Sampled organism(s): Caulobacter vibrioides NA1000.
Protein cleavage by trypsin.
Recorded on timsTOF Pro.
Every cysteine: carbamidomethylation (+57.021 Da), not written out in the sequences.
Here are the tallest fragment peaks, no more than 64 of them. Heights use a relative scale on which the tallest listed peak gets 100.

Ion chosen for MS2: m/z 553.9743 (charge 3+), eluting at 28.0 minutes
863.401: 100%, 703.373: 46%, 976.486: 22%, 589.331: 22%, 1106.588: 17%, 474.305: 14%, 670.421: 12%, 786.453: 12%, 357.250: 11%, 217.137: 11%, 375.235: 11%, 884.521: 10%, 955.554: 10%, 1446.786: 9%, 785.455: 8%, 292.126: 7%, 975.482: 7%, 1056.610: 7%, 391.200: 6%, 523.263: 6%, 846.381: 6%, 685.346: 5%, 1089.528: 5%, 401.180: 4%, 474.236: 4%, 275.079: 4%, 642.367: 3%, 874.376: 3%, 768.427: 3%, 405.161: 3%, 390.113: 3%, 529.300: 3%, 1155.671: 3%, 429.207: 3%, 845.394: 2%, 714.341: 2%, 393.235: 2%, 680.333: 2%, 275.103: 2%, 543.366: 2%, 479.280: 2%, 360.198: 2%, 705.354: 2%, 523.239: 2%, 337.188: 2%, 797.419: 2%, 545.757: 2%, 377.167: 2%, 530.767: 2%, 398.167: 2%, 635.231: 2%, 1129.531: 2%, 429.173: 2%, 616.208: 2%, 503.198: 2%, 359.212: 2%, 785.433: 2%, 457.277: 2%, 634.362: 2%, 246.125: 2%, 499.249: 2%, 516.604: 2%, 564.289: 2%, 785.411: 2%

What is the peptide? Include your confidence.
NVYQVTAVDGAGKPLK
Conf.: firm

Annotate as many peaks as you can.
y3 at 357.25 | y8++ at 393.24 | y13++ at 642.37 | y7 at 670.42 | b6 at 705.35 | y8-NH3 at 768.43 | y8 at 785.46 | y9 at 884.52 | y10 at 955.55 | y11 at 1056.61 | y12 at 1155.67 | y14 at 1446.79

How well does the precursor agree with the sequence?
Calculation gives m/z 553.9737, hence an error of +1.1 ppm.